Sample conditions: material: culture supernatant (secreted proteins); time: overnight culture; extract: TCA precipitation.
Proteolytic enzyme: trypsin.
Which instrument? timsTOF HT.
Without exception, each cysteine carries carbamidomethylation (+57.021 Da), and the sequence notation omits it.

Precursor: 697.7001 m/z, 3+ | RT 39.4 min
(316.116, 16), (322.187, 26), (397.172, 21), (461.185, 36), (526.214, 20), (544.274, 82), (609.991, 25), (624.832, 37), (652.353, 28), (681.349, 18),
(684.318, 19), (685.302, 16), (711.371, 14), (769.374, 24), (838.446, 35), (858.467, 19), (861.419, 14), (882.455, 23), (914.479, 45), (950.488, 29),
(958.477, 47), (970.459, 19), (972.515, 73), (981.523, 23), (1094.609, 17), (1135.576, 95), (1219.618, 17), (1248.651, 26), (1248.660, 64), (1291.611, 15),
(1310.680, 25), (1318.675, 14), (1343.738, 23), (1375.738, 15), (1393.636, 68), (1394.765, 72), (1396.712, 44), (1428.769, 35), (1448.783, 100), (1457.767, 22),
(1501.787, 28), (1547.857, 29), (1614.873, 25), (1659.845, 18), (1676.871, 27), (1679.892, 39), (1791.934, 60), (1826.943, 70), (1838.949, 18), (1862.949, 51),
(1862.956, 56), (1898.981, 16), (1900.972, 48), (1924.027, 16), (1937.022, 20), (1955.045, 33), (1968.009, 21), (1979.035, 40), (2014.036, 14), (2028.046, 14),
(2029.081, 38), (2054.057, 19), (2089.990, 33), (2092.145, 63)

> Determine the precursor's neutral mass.
Result 2090.078 Da; calc: (m/z − 1.00728) × 3.

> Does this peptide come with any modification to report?
No, nothing to report.

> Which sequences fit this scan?
EVADEVSILYGGSVKPDNAK
How sure: 99%

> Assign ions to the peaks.
y14 = 1448.783; y11 = 1135.576; y5 = 544.274; y10 = 972.515; y12 = 1248.660; y17 = 1791.934; y18 = 1862.949; y12++ = 624.832; y15 = 1547.857; y16 = 1676.871; y19++ = 981.523; y13-H2O = 1343.738; b4-H2O = 397.172; b5-H2O = 526.214; y8 = 858.467; y16-NH3 = 1659.845; ADE internal = 316.116

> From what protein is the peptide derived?
Triosephosphate isomerase (tpiA, A0A3M7L7U7), residues 202 to 221.

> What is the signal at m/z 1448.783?
Ion y14 is the peak at m/z 1448.783: the last 14 residues (SILYGGSVKPDNAK), charge 1+.